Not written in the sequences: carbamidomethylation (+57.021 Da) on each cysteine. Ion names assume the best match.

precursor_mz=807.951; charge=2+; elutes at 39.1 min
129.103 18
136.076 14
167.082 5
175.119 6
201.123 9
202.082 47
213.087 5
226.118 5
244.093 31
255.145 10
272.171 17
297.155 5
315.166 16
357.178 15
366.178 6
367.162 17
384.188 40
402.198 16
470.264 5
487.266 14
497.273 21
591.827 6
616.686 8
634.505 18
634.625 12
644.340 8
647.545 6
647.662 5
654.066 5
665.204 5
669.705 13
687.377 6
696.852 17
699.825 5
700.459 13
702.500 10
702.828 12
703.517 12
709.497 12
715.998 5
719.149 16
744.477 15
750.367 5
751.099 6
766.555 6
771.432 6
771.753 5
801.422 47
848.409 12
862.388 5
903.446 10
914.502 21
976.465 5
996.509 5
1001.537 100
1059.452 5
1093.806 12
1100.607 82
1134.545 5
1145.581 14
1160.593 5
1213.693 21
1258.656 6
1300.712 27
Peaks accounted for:
175.119 y(1) +R
272.171 y(2) +P
487.266 y(4) +SQ
687.377 y(6) +TV
801.422 y(7) +N
914.502 y(8) +I
1001.537 y(9) +S
1100.607 y(10) +V
1213.693 y(11) +I
1300.712 y(12) +S
202.082 b(2) +SN
315.166 b(3) +L
402.198 b(4) +S
255.145 y(2)-NH3
297.155 b(3)-H2O
384.188 b(4)-H2O
497.273 b(5)-H2O
201.123 int LS
226.118 int QP
Putative peptide: SNLSIVSINTVSQPR
Confidence: 90%
Modifications: none
Matched intensity: 54%
Backbone bonds with an ion: 11 of 14
Source protein: Zinc finger C3H1 domain-containing protein (ZFC3H1, O60293)
Position in protein: 668-682
Organism: Homo sapiens
Neutral mass: 1613.887 Da

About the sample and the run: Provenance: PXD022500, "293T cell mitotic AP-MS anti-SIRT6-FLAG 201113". Species: Homo sapiens. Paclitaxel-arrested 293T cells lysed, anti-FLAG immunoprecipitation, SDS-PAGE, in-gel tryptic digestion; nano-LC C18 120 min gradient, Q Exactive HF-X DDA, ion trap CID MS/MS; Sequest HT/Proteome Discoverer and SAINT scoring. Sample details: strain: HEK293T; material: cells; treatment: paclitaxel (mitotic arrest); time: mitosis; medium: DMEM with 10% fetal bovine serum; extract: anti-FLAG immunoprecipitation, in-gel digest. enzyme=trypsin. Frag. method: HCD.